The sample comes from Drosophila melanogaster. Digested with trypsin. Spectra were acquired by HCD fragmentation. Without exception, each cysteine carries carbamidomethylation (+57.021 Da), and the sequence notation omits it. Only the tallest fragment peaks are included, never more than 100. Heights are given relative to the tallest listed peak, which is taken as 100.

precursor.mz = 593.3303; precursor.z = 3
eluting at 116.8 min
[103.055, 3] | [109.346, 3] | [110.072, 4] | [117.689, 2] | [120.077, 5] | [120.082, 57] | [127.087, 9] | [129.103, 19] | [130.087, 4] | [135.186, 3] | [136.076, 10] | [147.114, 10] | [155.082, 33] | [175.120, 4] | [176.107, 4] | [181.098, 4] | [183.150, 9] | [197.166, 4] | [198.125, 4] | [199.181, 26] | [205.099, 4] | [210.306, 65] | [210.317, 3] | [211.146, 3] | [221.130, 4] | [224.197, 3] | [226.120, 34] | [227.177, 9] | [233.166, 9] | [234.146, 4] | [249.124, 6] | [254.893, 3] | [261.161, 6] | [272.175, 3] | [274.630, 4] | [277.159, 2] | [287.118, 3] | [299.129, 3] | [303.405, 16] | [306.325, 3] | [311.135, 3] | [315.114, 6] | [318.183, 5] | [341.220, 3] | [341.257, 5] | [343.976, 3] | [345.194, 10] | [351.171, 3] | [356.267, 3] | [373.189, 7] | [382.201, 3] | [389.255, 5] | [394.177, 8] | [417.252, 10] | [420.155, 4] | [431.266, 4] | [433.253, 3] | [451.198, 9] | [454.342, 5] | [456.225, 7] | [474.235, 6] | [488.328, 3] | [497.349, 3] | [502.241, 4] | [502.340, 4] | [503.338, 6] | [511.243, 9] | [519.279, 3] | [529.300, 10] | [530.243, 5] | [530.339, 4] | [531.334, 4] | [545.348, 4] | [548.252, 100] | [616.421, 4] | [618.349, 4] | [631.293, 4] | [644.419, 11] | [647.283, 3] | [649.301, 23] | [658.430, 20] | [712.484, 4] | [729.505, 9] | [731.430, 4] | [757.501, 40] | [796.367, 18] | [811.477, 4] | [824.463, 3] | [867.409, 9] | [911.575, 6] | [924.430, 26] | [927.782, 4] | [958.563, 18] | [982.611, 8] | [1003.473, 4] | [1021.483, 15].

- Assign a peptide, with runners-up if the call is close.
  KVIIFGVPGAFTPGCSK, probability 0.99

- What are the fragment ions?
  120.082 [imm. F], 127.087 [PG-CO internal], 129.103 [y1-H2O], 130.087 [y1-NH3], 147.114 [y1], 155.082 [PG internal], 199.181 [II-CO internal], 205.099 [FG internal], 211.146 [b2-NH3], 221.130 [FT-CO internal], 226.120 [PGA internal], 227.177 [II internal], 233.166 [IF-CO internal], 234.146 [y2], 249.124 [FT internal], 261.161 [IF internal], 274.630 [y5 2+], 315.114 [PGC internal], 318.183 [IFG internal], 341.257 [b3], 373.189 [PGAF internal], 394.177 [y3], 417.252 [IFGV internal], 431.266 [IIFG internal], 451.198 [y4], 454.342 [b4], 474.235 [PGAFT internal], 502.241 [y10-H2O 2+], 511.243 [y10 2+], 530.243 [y5-H2O], 548.252 [y5], 631.293 [y6-H2O], 649.301 [y6], 658.430 [b6], 729.505 [a7], 757.501 [b7], 796.367 [y7], 867.409 [y8], 911.575 [b9], 924.430 [y9], 982.611 [b10], 1003.473 [y10-H2O], 1021.483 [y10]

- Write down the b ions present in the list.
  b3, b4, b6, b7, b9 and b10.

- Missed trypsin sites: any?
  It contains 1, located after K1.